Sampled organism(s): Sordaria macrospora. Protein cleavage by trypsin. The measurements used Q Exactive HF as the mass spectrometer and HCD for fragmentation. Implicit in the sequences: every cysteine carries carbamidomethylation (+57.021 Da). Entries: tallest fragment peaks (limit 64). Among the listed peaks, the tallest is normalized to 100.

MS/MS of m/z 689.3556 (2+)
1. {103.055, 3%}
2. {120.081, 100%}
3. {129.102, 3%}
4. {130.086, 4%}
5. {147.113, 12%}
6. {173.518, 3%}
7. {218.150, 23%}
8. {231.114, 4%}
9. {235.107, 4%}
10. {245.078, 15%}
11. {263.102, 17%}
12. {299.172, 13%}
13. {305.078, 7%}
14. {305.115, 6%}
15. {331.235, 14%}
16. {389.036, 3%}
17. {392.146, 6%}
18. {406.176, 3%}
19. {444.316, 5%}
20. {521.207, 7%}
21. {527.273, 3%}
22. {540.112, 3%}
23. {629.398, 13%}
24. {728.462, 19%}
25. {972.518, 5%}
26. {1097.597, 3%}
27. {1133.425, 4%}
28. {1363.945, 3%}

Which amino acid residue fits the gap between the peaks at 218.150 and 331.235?
The separation is 113.085, consistent with leucine or isoleucine (L/I) at residue mass 113.084.

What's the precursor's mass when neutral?
Using (m/z − 1.00728) × 2, the mass is 1376.697 Da.

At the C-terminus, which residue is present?
It is lysine (K).

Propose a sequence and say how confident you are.
[Gln->pyro-Glu]-QFFDEVNALIAK
Probability correct: 0.99

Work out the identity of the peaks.
120.081 imm F | 218.150 y2 | 728.462 y7 | 263.102 int(FD) | 245.078 int(DE) | 331.235 y3 | 629.398 y6 | 299.172 int(NAL) | 147.113 y1 | 521.207 b4 | 392.146 int(FDE) | 444.316 y4 | 130.086 y1-NH3 | 231.114 a2 | 235.107 int(FD-CO) | 129.102 y1-H2O | 406.176 b3